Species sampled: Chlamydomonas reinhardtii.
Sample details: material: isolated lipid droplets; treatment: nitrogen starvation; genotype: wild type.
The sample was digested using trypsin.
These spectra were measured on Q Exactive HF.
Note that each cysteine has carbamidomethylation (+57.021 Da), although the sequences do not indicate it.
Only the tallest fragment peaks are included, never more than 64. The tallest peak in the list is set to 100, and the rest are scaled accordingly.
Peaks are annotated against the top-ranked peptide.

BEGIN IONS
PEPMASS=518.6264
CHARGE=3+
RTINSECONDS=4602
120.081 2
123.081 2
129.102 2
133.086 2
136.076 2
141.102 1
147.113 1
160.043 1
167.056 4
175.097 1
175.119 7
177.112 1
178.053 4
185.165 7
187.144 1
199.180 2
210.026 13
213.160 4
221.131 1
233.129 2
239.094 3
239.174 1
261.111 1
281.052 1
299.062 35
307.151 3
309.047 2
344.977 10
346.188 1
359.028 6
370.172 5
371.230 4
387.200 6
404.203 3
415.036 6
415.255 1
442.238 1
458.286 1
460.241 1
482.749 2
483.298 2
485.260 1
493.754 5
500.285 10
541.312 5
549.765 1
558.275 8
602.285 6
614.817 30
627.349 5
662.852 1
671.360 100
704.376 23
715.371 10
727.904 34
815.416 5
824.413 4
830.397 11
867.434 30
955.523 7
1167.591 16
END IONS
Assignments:
- 175.119: y1 +R
- 387.200: y3 +PD
- 602.285: y5 +SQ
- 715.371: y6 +L
- 830.397: y7 +D
- 493.754: y8 2+ +R
- 558.275: y9 2+ +E
- 614.817: y10 2+ +L
- 671.360: y11 2+ +L
- 727.904: y12 2+ +L
- 213.160: b2 +VL
- 370.172: y3-NH3
- 549.765: y9-NH3 2+
- 662.852: y11-NH3 2+
- 185.165: a2
Sequences that fit:
1. VLLLERDLSQPDR | 99%
Chemical formula: C67H116N20O22
Error: +0.0 ppm
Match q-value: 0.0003
Source protein: Squalene monooxygenase (CHLRE_17g734644v5, A0A2K3CR99)
Position in protein: 57-69
Protein's organism: Chlamydomonas reinhardtii
Measured neutral mass: 1552.857 Da
Order not shown by the fragments: S9-Q10, P11-D12